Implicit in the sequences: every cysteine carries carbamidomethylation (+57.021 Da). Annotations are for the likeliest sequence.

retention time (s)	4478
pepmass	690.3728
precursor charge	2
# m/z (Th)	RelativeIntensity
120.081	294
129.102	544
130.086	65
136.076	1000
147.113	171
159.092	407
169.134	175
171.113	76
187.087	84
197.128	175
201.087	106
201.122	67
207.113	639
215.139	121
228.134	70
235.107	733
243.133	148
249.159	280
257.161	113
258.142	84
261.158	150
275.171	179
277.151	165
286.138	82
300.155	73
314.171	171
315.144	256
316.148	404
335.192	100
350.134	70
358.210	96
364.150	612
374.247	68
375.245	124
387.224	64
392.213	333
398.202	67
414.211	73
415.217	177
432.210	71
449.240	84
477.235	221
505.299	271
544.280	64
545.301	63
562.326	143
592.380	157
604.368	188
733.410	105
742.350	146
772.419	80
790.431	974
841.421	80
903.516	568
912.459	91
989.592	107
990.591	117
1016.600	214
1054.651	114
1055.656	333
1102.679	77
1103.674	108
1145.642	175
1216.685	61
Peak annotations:
m/z 129.102: y_1-H2O
m/z 130.086: y_1-NH3
m/z 136.076: immonium Y
m/z 147.113: y_1
m/z 171.113: int(LG)
m/z 201.087: int(AE)
m/z 207.113: a_2
m/z 215.139: int(EL-CO)
m/z 235.107: b_2
m/z 243.133: int(EL)
m/z 286.138: int(GEV)
m/z 300.155: int(LGE)
m/z 314.171: int(AEL)
m/z 335.192: y_3
m/z 364.150: b_3
m/z 392.213: y_4
m/z 449.240: a_4
m/z 477.235: b_4
m/z 505.299: y_5
m/z 604.368: y_6
m/z 733.410: y_7
m/z 772.419: y_8-H2O
m/z 790.431: y_8
m/z 903.516: y_9
m/z 1016.600: y_10
m/z 1145.642: y_11
m/z 1216.685: y_12
Peptide matches:
  YAELLGEVLGSTK (confidence 0.99)
Chemical formula: C62H102N14O21
Calculated monoisotopic mass: 1378.7344 Da
Precursor error: -2.4 ppm
Taxon: Segatella baroniae
Order taken from the database: S11-T12
Another precursor seems to contribute: FSDLLSPTAQVAVGYNFNK (3+, m/z 691.02): y_2 261.158, b_3 350.134, y_6 742.350, y_7 841.421, y_8 912.459

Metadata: In terms of species, the sample is from Segatella baroniae B14. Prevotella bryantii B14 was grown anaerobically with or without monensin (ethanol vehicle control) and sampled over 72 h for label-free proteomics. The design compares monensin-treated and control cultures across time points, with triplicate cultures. Recorded for this sample: strain: B14; material: cells; medium: M2-B. The proteins were cleaved with trypsin. The spectra come from Q Exactive HF, and fragmentation was by HCD.